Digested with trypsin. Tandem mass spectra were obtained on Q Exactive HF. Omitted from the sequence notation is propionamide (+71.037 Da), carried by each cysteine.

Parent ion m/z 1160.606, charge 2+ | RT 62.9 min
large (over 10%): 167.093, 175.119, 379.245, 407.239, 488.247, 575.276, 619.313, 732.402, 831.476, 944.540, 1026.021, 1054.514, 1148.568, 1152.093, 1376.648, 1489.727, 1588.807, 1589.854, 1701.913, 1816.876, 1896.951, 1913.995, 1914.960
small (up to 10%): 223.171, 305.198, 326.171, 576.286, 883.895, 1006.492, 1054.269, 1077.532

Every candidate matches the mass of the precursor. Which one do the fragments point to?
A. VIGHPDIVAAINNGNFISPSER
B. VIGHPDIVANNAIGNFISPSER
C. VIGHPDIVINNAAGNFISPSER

C: VIGHPDIVINNAAGNFISPSER. Per candidate, the matched b and y ions number 14 for A, 14 for B and 18 for C.

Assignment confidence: 0.99
Explained peaks: y1 +R 175.119, y4 +PSE 488.247, y5 +S 575.276, y9 1006.492, y10 +A 1077.532, y11 +A 1148.568, y13 +NN 1376.648, y14 +I 1489.727, y15 +V 1588.807, y16 +I 1701.913, y18 +PD 1913.995, y19^2+ +H 1026.021, y20^2+ +G 1054.514, b4 407.239, b6 +PD 619.313, b7 +I 732.402, b8 +V 831.476, b9 +I 944.540, y18-NH3 1896.951, a4 379.245, prec-NH3^2+ 1152.093, internal PDI 326.171